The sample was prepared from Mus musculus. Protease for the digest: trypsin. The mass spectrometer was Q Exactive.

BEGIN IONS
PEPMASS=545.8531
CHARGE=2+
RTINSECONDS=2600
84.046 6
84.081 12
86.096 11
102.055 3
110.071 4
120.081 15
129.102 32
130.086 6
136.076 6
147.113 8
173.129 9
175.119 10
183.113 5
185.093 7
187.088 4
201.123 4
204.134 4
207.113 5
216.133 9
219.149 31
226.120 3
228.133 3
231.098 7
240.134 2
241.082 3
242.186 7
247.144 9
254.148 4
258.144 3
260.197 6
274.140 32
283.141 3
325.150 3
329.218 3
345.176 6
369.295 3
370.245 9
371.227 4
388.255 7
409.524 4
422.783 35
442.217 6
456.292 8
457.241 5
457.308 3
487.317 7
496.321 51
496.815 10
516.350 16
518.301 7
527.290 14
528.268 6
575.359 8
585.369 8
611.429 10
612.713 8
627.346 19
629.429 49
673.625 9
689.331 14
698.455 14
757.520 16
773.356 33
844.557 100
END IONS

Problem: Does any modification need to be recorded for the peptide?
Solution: None.

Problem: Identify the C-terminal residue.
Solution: Lysine, i.e. K.

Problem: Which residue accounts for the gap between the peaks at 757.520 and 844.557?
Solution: Difference 87.037, in line with serine (S) (residue mass 87.032).

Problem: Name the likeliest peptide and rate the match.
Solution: VFSKLKQLK (confidence 99%)

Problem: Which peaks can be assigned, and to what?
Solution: 84.05 immonium Q-17, 84.08 immonium K-17, 86.10 immonium L/I, 120.08 immonium F, 129.10 y1-18, 130.09 y1-17, 147.11 y1, 216.13 internal-SK, 219.15 a2, 242.19 y2-18, 247.14 b2, 260.20 y2, 329.22 internal-SKL, 370.25 y3-18, 371.23 y3-17, 388.26 y3, 422.78 y7^2, 487.32 y8-18^2, 496.32 y8^2, 516.35 y4, 575.36 b5, 629.43 y5, 757.52 y6, 844.56 y7